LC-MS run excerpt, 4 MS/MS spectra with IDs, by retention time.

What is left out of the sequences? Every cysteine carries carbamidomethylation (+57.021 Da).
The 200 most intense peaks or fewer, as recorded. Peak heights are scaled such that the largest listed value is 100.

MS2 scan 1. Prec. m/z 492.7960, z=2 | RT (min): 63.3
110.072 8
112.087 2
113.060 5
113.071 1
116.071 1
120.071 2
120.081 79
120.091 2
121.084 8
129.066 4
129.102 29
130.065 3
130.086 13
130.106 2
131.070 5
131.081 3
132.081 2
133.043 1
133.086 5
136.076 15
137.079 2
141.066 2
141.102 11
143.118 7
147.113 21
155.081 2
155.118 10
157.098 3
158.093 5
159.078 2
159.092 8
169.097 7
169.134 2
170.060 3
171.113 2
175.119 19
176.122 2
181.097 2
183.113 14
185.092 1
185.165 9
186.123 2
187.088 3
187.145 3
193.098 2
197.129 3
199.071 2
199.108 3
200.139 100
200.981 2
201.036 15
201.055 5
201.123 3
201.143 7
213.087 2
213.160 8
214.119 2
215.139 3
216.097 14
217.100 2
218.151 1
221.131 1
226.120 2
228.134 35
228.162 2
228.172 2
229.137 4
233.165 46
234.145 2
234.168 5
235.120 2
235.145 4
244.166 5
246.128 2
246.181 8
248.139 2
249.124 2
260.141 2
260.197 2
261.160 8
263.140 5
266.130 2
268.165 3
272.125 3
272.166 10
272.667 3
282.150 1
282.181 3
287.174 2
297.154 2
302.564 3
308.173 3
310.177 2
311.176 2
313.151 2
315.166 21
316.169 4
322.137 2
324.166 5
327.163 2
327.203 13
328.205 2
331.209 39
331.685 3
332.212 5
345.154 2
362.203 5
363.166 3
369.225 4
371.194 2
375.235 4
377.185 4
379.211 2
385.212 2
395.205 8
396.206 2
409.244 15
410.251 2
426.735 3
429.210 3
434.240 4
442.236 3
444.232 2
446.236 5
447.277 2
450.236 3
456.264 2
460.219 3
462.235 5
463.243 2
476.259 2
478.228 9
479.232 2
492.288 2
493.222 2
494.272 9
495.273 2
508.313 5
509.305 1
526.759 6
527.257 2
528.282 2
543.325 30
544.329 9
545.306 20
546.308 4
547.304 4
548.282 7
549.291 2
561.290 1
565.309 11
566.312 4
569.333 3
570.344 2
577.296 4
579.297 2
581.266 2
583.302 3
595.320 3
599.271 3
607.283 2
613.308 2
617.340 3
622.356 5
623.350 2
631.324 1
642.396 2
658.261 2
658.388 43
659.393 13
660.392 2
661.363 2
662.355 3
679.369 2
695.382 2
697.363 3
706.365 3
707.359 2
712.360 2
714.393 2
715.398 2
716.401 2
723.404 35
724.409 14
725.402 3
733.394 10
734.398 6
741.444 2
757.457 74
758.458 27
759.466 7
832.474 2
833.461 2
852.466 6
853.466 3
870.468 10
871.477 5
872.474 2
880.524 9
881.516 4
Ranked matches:
* NIVLVDGVR (prob. 0.99)
Annotated peaks: immonium R-NH3 = 112.087 | y1-NH3+ = 158.093 | y1+ = 175.119 | y1+ 13C = 176.122 | a2+ = 200.139 | b2+ = 228.134 | b2+ 13C = 229.137 | VDG internal = 272.125 | b3-NH3+ = 310.177 | b3+ = 327.203 | b3+ 13C = 328.205 | y3+ = 331.209 | y3+ 13C = 332.212 | VDGV internal = 371.194 | y4-NH3+ = 429.210 | y4+ = 446.236 | y5-NH3+ = 528.282 | y5+ = 545.306 | y5+ 13C = 546.308 | y6+ = 658.388 | y6+ 13C = 659.393 | y6+ 13C2 = 660.392 | y7+ = 757.457 | y7+ 13C = 758.458 | y7+ 13C2 = 759.466

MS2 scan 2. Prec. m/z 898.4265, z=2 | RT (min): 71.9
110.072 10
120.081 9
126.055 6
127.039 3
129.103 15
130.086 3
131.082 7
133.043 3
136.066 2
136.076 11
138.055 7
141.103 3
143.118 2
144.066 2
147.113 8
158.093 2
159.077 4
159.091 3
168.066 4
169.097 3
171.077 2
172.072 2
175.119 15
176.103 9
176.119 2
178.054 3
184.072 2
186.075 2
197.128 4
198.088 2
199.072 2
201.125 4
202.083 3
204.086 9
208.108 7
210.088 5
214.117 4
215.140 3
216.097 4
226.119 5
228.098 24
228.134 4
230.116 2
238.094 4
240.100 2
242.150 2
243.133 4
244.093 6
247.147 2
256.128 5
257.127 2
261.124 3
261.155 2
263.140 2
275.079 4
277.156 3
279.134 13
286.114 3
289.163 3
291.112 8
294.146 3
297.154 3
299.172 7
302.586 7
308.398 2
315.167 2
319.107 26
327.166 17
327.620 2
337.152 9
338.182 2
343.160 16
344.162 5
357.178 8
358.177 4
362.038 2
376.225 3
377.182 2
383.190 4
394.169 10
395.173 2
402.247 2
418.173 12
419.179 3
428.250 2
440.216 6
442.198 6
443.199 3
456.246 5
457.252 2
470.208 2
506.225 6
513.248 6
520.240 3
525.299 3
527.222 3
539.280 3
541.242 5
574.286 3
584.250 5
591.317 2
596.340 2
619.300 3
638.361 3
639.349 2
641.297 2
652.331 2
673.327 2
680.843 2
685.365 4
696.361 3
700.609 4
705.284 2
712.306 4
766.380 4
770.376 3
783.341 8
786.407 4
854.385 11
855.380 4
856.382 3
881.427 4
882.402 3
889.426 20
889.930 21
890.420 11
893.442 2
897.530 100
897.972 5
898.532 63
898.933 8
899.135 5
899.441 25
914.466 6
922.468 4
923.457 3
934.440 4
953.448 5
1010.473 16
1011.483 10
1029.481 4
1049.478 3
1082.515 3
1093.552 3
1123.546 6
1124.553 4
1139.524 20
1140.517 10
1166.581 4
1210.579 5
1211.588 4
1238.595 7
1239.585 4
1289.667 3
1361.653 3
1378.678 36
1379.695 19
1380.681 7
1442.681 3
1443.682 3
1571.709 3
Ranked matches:
* QPQGFVGCGVNSNIYR (prob. 0.90)
Annotated peaks: immonium F = 120.081 | immonium C(cam) = 133.043 | immonium Y = 136.076 | y1-NH3+ = 158.093 | y1+ = 175.119 | b2-H2O+ = 208.108 | b2+ = 226.119 | GCG internal = 275.079 | SNI-H2O internal = 297.154 | SNI internal = 315.167 | b3-NH3+ = 337.152 | y2+ = 338.182 | b4-NH3+ = 394.169 | b4-NH3+ 13C = 395.173 | b5-NH3+ = 541.242 | y6+ = 766.380 | parent-H2O++ = 889.426 | parent-H2O++ 13C = 889.930 | y8+ = 922.468 | y9+ = 1082.515 | y10+ = 1139.524 | y11+ = 1238.595 | y13+ = 1442.681 | y13+ 13C = 1443.682

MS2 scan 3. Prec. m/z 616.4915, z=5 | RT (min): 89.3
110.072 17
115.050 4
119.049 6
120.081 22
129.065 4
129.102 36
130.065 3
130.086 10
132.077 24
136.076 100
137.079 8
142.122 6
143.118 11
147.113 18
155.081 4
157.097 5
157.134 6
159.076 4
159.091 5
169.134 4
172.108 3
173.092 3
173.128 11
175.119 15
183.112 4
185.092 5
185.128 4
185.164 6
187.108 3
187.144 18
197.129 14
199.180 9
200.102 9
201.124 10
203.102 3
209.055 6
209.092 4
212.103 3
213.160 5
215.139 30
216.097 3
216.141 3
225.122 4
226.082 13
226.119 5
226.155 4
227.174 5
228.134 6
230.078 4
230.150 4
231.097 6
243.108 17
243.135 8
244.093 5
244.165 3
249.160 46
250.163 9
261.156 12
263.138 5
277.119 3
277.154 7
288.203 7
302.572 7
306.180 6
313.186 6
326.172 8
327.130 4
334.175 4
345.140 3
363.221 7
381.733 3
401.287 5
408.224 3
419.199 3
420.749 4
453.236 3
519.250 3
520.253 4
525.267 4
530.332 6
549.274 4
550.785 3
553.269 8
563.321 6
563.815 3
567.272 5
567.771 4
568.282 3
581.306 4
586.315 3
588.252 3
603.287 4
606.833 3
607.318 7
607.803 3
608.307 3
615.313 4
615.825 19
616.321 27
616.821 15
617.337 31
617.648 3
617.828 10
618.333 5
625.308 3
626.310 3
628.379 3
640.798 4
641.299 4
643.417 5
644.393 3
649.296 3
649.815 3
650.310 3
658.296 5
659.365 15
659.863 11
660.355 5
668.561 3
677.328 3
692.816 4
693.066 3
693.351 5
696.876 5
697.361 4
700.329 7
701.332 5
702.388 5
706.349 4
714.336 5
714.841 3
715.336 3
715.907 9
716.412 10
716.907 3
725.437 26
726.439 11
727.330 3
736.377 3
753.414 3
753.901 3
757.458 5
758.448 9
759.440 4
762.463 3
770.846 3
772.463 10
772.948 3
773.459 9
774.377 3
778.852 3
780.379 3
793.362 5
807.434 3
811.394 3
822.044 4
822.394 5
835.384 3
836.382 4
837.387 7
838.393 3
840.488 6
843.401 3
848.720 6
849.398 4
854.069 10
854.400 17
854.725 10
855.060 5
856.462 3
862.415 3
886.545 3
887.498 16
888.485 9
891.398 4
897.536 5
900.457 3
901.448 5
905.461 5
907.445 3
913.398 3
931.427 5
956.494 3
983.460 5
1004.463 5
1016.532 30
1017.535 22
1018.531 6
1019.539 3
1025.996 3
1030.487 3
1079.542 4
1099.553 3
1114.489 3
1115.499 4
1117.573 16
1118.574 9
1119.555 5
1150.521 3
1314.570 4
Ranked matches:
* YINQPSYYKDHIEIAENYHFYENK (prob. 0.90)
Annotated peaks: immonium H = 110.072 | immonium F = 120.081 | y1-H2O+ = 129.102 | y1-NH3+ = 130.086 | immonium Y = 136.076 | immonium Y 13C = 137.079 | y1+ = 147.113 | a2+ = 249.160 | a2+ 13C = 250.163 | y2+ = 261.156 | b2+ = 277.154 | y6++ = 419.199 | b4+ = 519.250 | y5+ = 700.329 | y5+ 13C = 701.332 | y11++ = 714.336 | y11++ 13C = 714.841 | y11++ 13C2 = 715.336 | y12++ = 778.852 | y6+ = 837.387 | y6+ 13C = 838.393 | y20+++ = 854.069 | y20+++ 13C = 854.400 | y8+ = 1114.489 | y8+ 13C = 1115.499 | y10+ = 1314.570

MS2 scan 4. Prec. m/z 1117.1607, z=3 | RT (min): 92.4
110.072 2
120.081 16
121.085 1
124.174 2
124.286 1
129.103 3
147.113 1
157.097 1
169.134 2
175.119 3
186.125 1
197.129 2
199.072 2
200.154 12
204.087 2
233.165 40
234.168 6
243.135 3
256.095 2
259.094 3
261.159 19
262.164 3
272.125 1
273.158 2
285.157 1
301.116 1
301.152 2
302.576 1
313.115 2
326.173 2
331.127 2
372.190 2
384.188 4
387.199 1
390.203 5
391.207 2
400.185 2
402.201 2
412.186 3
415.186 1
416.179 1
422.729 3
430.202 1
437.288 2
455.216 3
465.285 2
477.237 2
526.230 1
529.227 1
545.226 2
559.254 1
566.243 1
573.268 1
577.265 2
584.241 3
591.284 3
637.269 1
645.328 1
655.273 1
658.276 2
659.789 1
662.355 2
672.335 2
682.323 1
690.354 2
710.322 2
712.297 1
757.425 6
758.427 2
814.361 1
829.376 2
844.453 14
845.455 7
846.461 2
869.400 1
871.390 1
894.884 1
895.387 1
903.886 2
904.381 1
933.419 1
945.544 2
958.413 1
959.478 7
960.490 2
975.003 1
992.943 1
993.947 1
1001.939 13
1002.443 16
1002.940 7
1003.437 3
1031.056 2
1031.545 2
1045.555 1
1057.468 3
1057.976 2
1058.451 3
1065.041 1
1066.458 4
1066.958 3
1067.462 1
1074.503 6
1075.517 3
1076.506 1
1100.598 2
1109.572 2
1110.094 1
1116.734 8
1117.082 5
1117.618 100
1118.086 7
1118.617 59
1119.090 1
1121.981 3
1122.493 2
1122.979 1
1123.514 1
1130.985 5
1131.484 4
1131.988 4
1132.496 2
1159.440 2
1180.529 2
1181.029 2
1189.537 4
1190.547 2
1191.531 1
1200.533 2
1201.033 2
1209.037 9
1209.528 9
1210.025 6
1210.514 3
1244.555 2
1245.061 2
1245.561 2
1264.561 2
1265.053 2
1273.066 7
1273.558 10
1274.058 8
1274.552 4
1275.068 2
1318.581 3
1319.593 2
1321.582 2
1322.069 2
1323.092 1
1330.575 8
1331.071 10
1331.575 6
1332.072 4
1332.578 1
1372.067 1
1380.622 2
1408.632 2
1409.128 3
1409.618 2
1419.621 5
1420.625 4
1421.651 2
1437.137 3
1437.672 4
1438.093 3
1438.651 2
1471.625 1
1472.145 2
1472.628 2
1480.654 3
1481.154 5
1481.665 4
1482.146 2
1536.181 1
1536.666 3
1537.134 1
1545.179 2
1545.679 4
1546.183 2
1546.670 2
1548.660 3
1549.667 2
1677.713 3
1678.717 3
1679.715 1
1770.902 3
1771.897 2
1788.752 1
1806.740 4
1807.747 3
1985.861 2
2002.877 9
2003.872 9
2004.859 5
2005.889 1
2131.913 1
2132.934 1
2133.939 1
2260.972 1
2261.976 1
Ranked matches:
* FIESGGVDGAGVEEPVEEETEDDDSPRKDEL (prob. 0.99)
Annotated peaks: immonium F = 120.081 | immonium F 13C = 121.085 | GV-CO internal = 129.103 | GV internal = 157.097 | PV-CO internal = 169.134 | PV internal = 197.129 | a2+ = 233.165 | a2+ 13C = 234.168 | y2-H2O+ = 243.135 | EE internal = 259.094 | b2+ = 261.159 | b2+ 13C = 262.164 | GVD internal = 272.125 | GAGV internal = 285.157 | DGAG internal = 301.116 | SGGV internal = 301.152 | EPV internal = 326.173 | ESGG internal = 331.127 | b3-H2O+ = 372.190 | b3+ = 390.203 | b3+ 13C = 391.207 | GVEE internal = 415.186 | y7++ = 422.729 | VEEP internal = 455.216 | b4+ = 477.237 | b6-H2O+ = 573.268 | b6+ = 591.284 | y11++ = 659.789 | a7+ = 662.355 | b7-H2O+ = 672.335 | b7+ = 690.354 | y12++ = 710.322 | y6+ = 757.425 | y6+ 13C = 758.427 | y7+ = 844.453 | y7+ 13C = 845.455 | y7+ 13C2 = 846.461 | y15-H2O++ = 894.884 | y15-H2O++ 13C = 895.387 | y15++ = 903.886 | y15++ 13C = 904.381 | b10+ = 933.419 | y8+ = 959.478 | y8+ 13C = 960.490 | y17-H2O++ = 992.943 | y17++ = 1001.939 | y17++ 13C = 1002.443 | y17++ 13C2 = 1002.940 | y17++ 13C3 = 1003.437 | y9-NH3+ = 1057.468 | y18++ = 1066.458 | y18++ 13C = 1066.958 | y18++ 13C2 = 1067.462 | y9+ = 1074.503 | y19-H2O++ = 1121.981 | y19++ = 1130.985 | y19++ 13C = 1131.484 | y19++ 13C2 = 1131.988 | y19++ 13C3 = 1132.496 | y20++ = 1180.529 | y20++ 13C = 1181.029 | y10+ = 1189.537 | y10+ 13C = 1190.547 | b13-H2O+ = 1200.533 | y21++ = 1209.037 | y21++ 13C = 1209.528 | y21++ 13C2 = 1210.025 | y22++ = 1244.555 | y22++ 13C = 1245.061 | y22++ 13C2 = 1245.561 | y23-NH3++ = 1264.561 | y23-NH3++ 13C = 1265.053 | y23++ = 1273.066 | y23++ 13C = 1273.558 | y23++ 13C2 = 1274.058 | y23++ 13C3 = 1274.552 | y11+ = 1318.581 | y11+ 13C = 1319.593 | y24-H2O++ = 1321.582 | y24++ = 1330.575 | y24++ 13C = 1331.071 | y24++ 13C2 = 1331.575 | y24++ 13C3 = 1332.072 | y26++ = 1408.632 | y26++ 13C = 1409.128 | y26++ 13C2 = 1409.618 | y12+ = 1419.621 | y12+ 13C = 1420.625 | y27++ = 1437.137 | y28-H2O++ = 1471.625 | y28-NH3++ = 1472.145 | y28++ = 1480.654 | y28++ 13C = 1481.154 | y28++ 13C2 = 1481.665 | b29-H2O++ = 1536.181 | b29-NH3++ = 1536.666 | b29++ = 1545.179 | b29++ 13C = 1545.679 | b29++ 13C2 = 1546.183 | y13+ = 1548.660 | y13+ 13C = 1549.667 | y14+ = 1677.713 | y14+ 13C = 1678.717 | y14+ 13C2 = 1679.715 | y15-H2O+ = 1788.752 | y15+ = 1806.740 | y15+ 13C = 1807.747 | y17-NH3+ = 1985.861 | y17+ = 2002.877 | y17+ 13C = 2003.872 | y17+ 13C2 = 2004.859 | y18+ = 2131.913 | y18+ 13C = 2132.934 | y18+ 13C2 = 2133.939 | y19+ = 2260.972 | y19+ 13C = 2261.976

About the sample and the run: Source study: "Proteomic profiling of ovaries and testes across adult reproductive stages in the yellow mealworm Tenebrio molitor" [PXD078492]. The sample was sourced from Tenebrio molitor. Recorded for this sample: material: ovary; time: 1 days post-eclosion. Digestion was done with trypsin. For these measurements the instrument was Q Exactive HF and fragmentation was done by HCD.